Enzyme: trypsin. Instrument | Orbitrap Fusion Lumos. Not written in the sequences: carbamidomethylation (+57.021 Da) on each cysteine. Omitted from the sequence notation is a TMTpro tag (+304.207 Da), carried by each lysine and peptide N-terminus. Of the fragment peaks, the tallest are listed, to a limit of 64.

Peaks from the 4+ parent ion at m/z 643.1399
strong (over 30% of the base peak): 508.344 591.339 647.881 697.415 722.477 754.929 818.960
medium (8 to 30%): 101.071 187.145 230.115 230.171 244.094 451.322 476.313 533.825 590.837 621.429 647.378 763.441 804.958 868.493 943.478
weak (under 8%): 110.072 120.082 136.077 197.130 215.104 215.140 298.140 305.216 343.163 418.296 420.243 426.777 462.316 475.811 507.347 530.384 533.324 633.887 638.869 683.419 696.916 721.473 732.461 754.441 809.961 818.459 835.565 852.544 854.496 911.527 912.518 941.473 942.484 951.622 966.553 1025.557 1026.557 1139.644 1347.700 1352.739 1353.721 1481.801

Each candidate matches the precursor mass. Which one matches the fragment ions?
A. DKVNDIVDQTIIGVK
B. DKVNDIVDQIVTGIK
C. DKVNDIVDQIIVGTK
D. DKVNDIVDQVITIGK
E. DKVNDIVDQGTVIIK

Best fit: D
Tally of matched b and y ions: 13 for A, 15 for B, 13 for C, 17 for D and 13 for E.

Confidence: high, 99%
Annotation:
y1: 451.32
y2: 508.34
y3: 621.43
y4: 722.48
y5: 835.57
y12++: 809.96
b1: 420.24
b2: 852.54
b2++: 426.78
b3: 951.62
b3++: 476.31
b4++: 533.32
b5++: 590.84
b6++: 647.38
b7++: 696.92
b8++: 754.44
b9++: 818.46
b6-NH3++: 638.87
b12-NH3++: 966.55
internal NDI: 343.16
immonium Q: 101.07
tag ion: 305.22